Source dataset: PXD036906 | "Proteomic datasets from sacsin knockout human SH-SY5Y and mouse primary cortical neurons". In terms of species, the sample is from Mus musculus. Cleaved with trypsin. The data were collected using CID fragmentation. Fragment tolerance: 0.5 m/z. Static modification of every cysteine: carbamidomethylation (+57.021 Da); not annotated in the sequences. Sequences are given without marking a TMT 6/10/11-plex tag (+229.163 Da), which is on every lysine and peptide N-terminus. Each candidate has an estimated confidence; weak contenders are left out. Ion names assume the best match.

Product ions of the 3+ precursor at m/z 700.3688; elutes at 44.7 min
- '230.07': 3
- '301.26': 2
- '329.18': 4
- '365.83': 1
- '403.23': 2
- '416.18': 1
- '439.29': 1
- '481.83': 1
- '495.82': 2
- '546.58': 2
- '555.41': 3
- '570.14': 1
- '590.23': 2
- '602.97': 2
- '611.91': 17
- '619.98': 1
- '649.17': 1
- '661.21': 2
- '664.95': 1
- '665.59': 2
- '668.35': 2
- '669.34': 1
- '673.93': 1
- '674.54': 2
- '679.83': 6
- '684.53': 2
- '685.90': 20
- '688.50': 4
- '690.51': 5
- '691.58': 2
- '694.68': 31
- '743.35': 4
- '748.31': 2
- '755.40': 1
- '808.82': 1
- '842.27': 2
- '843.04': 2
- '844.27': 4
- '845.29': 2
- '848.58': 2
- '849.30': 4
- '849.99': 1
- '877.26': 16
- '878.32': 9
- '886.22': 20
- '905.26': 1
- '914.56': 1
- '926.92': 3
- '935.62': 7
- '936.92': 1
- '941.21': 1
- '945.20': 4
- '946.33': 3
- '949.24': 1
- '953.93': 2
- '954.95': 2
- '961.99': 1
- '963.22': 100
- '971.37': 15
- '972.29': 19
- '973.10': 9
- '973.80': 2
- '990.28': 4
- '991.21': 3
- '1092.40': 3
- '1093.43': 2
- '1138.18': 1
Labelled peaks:
963.22  b16++
886.22  y16++
972.29  b8-H2O
611.91  y10++
877.26  b7
973.10  b8-H2O M+1
878.32  b7 M+1
990.28  b8
844.27  y7-NH3
329.18  b1
991.21  b8 M+1
555.41  y9++
1092.40  y9-NH3
842.27  y15++
495.82  b8++
403.23  y3
845.29  y7-NH3 M+1
953.93  b16-H2O++
Putative IDs:
- VSSSTGEIFTTSNRIDR - very strong
Modifications: only the fixed ones | Mass error: -0.6 ppm | Backbone bonds with an ion: 6 of 16 | From protein: Protocadherin 9 (Pcdh9, F8VPK8) | Location: 78-94 | Neutral mass: 2098.085 Da | Residues the ladder does not order: S3-E7, F9-R14, I15-D16